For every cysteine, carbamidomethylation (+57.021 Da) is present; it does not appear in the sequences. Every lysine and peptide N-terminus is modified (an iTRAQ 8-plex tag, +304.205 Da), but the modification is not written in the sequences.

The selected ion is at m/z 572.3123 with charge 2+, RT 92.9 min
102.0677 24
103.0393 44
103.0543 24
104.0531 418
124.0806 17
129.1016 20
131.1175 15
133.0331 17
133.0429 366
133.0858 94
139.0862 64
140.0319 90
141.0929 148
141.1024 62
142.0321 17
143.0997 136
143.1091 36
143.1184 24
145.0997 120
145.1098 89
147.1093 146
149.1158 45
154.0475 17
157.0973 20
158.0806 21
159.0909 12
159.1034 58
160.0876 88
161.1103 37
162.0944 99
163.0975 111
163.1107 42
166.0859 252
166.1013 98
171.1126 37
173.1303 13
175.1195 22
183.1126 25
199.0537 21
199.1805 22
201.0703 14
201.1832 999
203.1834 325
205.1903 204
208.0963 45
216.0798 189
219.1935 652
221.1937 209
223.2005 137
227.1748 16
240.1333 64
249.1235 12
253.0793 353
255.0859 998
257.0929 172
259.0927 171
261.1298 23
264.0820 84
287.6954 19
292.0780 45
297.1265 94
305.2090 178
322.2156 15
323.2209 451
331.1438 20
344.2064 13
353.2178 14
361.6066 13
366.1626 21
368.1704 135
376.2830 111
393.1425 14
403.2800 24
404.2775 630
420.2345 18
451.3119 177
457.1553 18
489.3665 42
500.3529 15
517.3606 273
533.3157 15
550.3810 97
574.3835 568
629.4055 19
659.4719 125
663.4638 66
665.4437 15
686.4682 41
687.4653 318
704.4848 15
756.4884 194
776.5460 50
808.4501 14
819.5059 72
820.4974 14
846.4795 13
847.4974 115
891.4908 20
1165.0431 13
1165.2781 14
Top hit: VLGLCMF
Probability correct: 0.98
Modifications: only the fixed ones; Molecular formula: C45[13C]7H86N11[15N]O12S2; Theoretical neutral mass: 1142.6135 Da; Matched intensity: 30%; Bond coverage: 6 of 6; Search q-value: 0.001; From protein: Mas-related G-protein coupled receptor member F (MRGPRF, Q96AM1); Position in protein: 121-127; Taxon: Homo sapiens; Residues the ladder does not order: none
Peak annotations:
166.0859 → y(1) +F
297.1265 → y(2) +M
457.1553 → y(3) +C
404.2775 → b(1) +V
517.3606 → b(2) +L
574.3835 → b(3) +G
687.4653 → b(4) +L
847.4974 → b(5) +C
376.2830 → a(1)
489.3665 → a(2)
659.4719 → a(4)
819.5059 → a(5)
331.1438 → internal GLC
104.0531 → immonium M
133.0429 → immonium C(cam)
305.2090 → intact tag

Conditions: This sample is of Homo sapiens origin. Conditions of this sample: material: uterosacral ligament connective tissue. Digestion: trypsin. Run on Q Exactive.